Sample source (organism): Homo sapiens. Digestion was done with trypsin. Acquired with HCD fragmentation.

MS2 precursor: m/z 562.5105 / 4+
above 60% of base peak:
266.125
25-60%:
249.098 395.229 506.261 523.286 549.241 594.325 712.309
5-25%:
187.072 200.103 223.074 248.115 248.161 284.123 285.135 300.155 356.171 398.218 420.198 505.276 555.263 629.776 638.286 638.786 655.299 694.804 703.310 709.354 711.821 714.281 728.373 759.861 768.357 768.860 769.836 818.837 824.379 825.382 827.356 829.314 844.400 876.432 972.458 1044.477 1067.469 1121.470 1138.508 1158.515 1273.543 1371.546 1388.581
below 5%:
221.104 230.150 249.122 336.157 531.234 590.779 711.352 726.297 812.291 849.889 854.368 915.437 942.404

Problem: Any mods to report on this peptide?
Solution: None to report.

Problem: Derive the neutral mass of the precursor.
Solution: That works out to 2246.013 Da: (m/z − 1.00728) × 4.

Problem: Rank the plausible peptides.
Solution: HQPGEYIFHAENDDAQFTK [99%]

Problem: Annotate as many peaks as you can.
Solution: internal GE at 187.072; internal AQ at 200.103; y2-H2O at 230.150; b2-H2O at 248.115; y2 at 248.161; b2-NH3 at 249.098; internal FT at 249.122; b2 at 266.125; internal PGE at 284.123; internal FH at 285.135; internal FHA at 356.171; y3 at 395.229; internal IFH at 398.218; b4 at 420.198; y4-H2O at 505.276; y4-NH3 at 506.261; y4 at 523.286; b5-H2O at 531.234; b5 at 549.241; b9^2 at 555.263; b10^2 at 590.779; y5 at 594.325; y11-NH3^2 at 629.776; y11^2 at 638.286; y11^2 iso1 at 638.786; b11^2 at 655.299; b12-H2O^2 at 703.310; y6 at 709.354; y12^2 at 711.821; b6 at 712.309; y13^2 at 768.357; y13^2 iso1 at 768.860; b13^2 at 769.836; b14-NH3^2 at 818.837; y7 at 824.379; b7 at 825.382; b14^2 at 827.356; y14^2 at 849.889; b15-NH3^2 at 854.368; b8 at 972.458; y9 at 1067.469; y10-NH3 at 1121.470; y10 at 1138.508